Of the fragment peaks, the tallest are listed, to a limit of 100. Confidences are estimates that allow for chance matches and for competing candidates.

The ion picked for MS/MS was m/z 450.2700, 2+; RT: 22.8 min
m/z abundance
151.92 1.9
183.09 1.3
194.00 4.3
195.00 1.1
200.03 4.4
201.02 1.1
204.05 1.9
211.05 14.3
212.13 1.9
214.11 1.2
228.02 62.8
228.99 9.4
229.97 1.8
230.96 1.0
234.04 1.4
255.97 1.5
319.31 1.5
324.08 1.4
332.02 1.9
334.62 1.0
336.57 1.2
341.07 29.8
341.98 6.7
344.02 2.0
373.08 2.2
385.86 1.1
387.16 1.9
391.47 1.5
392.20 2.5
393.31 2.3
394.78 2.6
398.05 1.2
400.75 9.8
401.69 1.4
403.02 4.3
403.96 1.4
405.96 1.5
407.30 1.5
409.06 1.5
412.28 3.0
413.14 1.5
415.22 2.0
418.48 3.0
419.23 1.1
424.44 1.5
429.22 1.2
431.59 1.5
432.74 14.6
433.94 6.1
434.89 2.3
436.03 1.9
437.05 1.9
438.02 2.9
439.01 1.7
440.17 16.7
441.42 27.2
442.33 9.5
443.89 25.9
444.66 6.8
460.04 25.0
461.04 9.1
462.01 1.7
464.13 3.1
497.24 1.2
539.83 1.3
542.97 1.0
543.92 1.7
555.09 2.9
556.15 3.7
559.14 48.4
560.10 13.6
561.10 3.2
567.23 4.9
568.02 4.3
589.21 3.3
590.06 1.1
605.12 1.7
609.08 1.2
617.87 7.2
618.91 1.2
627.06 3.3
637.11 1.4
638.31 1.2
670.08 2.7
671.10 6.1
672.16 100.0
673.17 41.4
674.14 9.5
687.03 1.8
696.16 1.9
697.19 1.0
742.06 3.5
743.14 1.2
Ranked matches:
  VQIVGAQGK | almost certain, 99%
Mods: none; Molecular formula: C39H70N12O12; Error: +2.0 ppm; Bond coverage: 5 of 8; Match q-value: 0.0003; Precursor neutral mass: 898.525 Da
Fragment annotation: {"403.02": "y4", "460.04": "y5", "559.14": "y6", "672.16": "y7", "400.75": "y8++", "228.02": "b2", "341.07": "b3", "440.17": "b4", "211.05": "b2-NH3", "200.03": "a2", "441.42": "p-H2O++", "403.96": "y4 isotope", "461.04": "y5 isotope", "560.10": "y6 isotope", "673.17": "y7 isotope"}

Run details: The protease used was trypsin. Ions fragmented via CID. MS2 resolution: low (0.5 m/z tolerance).